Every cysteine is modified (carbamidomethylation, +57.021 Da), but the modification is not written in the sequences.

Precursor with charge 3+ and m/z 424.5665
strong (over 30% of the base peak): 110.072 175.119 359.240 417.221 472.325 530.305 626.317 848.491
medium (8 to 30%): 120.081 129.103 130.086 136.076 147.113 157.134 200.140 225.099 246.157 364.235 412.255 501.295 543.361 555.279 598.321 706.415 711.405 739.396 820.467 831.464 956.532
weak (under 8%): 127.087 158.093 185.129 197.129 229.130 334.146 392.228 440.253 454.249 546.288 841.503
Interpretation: NLSHNYALLAR (99%)
Calculated mass: 1270.6782 Da | Cleavages seen: 6 of 10 | Measured neutral mass: 1270.678 Da
Fragment assignments: y1 at 175.119, y2 at 246.157, y3 at 359.240, y4 at 472.325, y5 at 543.361, y7 at 820.467, y1-17 at 158.093, y2-17 at 229.130, a2 at 200.140, immonium H at 110.072, immonium Y at 136.076

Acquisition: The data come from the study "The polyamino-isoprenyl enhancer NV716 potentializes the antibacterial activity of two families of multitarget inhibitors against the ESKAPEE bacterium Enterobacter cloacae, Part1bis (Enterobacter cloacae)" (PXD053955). The sample was taken from Enterobacter cloacae. Experimental condition: strain: ATCC 23355; material: cell lysate; extract: streptavidin enrichment of click-labelled proteins. Protein cleavage by trypsin. Recorded on Q Exactive Plus. The software merged each recognised isotope cluster into one peak at charge 1.